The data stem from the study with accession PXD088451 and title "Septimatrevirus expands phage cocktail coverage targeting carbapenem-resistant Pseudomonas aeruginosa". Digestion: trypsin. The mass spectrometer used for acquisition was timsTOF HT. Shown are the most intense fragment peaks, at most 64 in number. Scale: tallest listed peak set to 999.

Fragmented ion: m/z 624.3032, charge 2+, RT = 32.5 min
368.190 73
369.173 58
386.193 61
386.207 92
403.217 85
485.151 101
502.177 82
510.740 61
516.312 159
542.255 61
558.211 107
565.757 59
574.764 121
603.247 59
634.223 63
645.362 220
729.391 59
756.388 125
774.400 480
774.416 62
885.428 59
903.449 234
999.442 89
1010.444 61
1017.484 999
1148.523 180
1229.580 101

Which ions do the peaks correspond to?
- 516.312: y4
- 645.362: y5
- 774.400: y6
- 903.449: y7
- 1017.484: y8
- 1148.523: y9
- 574.764: y9++
- 603.247: b5
- 386.207: y3-NH3
- 756.388: y6-H2O
- 885.428: y7-H2O
- 565.757: y9-H2O++
- 502.177: internal NEEE

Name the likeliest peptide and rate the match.
VMNEEEIQQK (99%)

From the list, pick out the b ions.
b5.

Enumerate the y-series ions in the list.
y4, y5, y6, y7, y8 and y9.

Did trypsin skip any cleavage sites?
No, none.